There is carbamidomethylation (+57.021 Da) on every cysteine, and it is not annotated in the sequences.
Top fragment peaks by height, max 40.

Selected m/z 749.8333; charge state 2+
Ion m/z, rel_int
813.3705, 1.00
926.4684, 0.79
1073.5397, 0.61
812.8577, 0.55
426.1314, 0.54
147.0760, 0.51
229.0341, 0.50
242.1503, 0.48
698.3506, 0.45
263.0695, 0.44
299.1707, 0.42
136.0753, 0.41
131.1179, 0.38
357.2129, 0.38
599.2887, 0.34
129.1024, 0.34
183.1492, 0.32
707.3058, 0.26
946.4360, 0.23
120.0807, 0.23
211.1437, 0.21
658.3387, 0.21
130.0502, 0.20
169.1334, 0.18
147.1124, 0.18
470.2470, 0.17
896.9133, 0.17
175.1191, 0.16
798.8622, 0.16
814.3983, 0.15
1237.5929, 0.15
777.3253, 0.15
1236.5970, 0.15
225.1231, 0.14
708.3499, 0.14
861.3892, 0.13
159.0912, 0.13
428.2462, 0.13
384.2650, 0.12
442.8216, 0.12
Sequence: M[Oxidation]DYFLDVESAHR
How sure: 99%
PTMs: oxidation on M1 | Elemental formula: C65H95N17O22S | Precursor mass error: -2.5 ppm | Species: Homo sapiens | Observed mass: 1497.652 Da
Assignments:
  120.08 Imm-F
  136.08 Imm-Y
  175.12 y1
  263.07 b2
  426.13 b3
  470.25 y4
  599.29 y5
  698.35 y6
  926.47 y8
  1073.54 y9
  1236.60 y10
  1237.59 y10 M+1

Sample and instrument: Taxon: Homo sapiens. The protease here was trypsin. Acquisition: HCD on Orbitrap Eclipse.